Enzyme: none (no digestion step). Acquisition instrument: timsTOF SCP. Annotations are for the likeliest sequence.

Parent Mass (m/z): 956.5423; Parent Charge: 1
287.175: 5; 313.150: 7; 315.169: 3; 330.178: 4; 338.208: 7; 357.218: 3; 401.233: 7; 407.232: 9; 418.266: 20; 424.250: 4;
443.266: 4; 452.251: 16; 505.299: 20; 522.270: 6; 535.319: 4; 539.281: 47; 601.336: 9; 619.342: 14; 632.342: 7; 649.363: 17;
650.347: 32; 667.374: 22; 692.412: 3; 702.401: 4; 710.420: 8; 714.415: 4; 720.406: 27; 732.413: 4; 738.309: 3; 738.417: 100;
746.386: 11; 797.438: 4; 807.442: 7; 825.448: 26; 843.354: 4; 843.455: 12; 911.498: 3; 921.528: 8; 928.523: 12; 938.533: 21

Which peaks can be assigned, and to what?
287.175: internal-SKA
315.169: internal-LNS
330.178: internal-NSK
338.208: b3
418.266: y4
424.250: a4
443.266: internal-LNSK
452.251: b4
505.299: y5
539.281: b5
601.336: y6-H2O
619.342: y6
649.363: b6-H2O
650.347: b6-NH3
667.374: b6
710.420: a7
714.415: y7-H2O
720.406: b7-H2O
738.417: b7
807.442: b8-H2O
825.448: b8
938.533: parent-H2O

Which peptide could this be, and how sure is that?
- (-17.03)-QLLNSKASL (99%)

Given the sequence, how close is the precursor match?
The m/z should be 956.5411 in theory, so the error is +1.2 ppm.